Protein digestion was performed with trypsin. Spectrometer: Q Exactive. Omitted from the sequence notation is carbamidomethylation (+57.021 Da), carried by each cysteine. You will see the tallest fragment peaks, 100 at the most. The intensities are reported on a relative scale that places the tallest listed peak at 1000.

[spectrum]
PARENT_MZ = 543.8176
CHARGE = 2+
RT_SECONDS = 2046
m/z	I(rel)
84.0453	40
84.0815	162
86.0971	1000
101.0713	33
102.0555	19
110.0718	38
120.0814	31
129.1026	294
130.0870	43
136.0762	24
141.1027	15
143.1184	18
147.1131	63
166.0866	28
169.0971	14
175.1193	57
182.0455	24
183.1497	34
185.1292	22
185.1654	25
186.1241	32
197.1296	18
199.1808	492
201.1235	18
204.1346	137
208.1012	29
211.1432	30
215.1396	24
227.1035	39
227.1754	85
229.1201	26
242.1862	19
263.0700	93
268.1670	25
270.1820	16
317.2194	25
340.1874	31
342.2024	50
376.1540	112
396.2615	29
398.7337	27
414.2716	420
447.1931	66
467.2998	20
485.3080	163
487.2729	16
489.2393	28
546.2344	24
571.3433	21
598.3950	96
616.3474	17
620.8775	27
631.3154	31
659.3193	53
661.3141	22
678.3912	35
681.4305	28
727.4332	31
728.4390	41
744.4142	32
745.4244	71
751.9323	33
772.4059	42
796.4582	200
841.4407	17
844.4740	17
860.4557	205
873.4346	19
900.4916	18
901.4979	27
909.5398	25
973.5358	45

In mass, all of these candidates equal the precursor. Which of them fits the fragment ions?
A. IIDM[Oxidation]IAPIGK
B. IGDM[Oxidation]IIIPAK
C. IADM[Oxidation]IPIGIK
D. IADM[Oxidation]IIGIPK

Select A (IIDM[Oxidation]IAPIGK). Count of matched b and y ions: 13 for A, 3 for B, 6 for C and 6 for D.

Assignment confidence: 99%
Annotation:
m/z 84.0815: Imm-K-NH3
m/z 86.0971: Imm-L/I
m/z 129.1026: y1-H2O
m/z 130.0870: y1-NH3
m/z 141.1027: int. AP-CO
m/z 147.1131: y1
m/z 169.0971: int. AP
m/z 183.1497: int. PI-CO
m/z 185.1292: int. IA
m/z 186.1241: y2-H2O
m/z 199.1808: a2
m/z 201.1235: int. ID-CO
m/z 204.1346: y2
m/z 211.1432: int. PI
m/z 227.1754: b2
m/z 229.1201: int. ID
m/z 263.0700: int. DM[Oxidation]
m/z 268.1670: int. PIG
m/z 317.2194: y3
m/z 342.2024: b3
m/z 376.1540: int. IDM[Oxidation]
m/z 396.2615: y4-H2O
m/z 414.2716: y4
m/z 447.1931: int. DM[Oxidation]IA
m/z 485.3080: y5
m/z 487.2729: y9²⁺
m/z 489.2393: b4
m/z 598.3950: y6
m/z 681.4305: y7-CH4SO
m/z 745.4244: y7
m/z 796.4582: y8-CH4SO
m/z 860.4557: y8
m/z 909.5398: y9-CH4SO
m/z 973.5358: y9